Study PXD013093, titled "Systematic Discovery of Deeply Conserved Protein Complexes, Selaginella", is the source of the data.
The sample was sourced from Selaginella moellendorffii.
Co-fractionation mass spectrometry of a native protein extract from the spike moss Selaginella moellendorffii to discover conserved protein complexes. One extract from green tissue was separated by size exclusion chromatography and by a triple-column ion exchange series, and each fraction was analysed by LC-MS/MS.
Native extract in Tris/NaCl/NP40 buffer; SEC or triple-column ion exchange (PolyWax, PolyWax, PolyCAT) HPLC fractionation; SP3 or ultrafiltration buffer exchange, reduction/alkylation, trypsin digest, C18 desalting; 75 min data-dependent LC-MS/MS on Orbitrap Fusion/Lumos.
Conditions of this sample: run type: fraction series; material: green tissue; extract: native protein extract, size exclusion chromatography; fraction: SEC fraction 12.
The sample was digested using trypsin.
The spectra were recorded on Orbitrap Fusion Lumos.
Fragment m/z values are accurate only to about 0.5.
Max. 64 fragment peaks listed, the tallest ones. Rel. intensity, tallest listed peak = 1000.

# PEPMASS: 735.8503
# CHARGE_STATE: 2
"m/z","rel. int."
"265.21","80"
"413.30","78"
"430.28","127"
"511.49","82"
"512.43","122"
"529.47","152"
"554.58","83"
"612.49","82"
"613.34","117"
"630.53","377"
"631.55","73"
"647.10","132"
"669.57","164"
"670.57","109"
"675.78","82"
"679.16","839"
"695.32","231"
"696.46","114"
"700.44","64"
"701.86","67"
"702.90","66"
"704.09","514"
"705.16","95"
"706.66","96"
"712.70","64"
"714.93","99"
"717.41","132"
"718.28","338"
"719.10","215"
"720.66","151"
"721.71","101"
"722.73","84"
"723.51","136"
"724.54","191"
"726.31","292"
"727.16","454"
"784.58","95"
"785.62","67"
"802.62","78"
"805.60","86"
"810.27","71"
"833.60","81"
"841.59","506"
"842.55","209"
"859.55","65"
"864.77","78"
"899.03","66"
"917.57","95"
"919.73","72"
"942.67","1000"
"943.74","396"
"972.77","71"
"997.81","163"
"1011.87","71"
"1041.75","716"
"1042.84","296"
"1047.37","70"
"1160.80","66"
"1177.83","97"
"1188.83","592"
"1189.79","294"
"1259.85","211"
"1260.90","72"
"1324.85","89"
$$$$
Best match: NPAM(+15.99)VTGDDFLFK, 0.99
Mods: oxidation on M4; Chemical formula: C66H99N15O21S; Monoisotopic mass: 1469.6861 Da; Error: -0.0 ppm; Matched intensity: 63%; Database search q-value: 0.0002; Observed mass: 1469.686 Da; Order not fixed by the main ion series: F10-L11
Assignments: 265.21 = b3-H2O; 413.30 = b4-NH3; 430.28 = b4; 511.49 = b5-H2O; 512.43 = b5-NH3; 529.47 = b5; 554.58 = y4; 612.49 = b6-H2O; 630.53 = b6; 631.55 = b6+i; 669.57 = y5; 679.16 = y12^2; 727.16 = parent-H2O^2; 784.58 = y6; 802.62 = b8; 841.59 = y7; 842.55 = y7+i; 917.57 = b9; 942.67 = y8; 943.74 = y8+i; 1041.75 = y9; 1042.84 = y9+i; 1160.80 = b11-NH3; 1177.83 = b11; 1188.83 = y10; 1189.79 = y10+i; 1259.85 = y11; 1260.90 = y11+i; 1324.85 = b12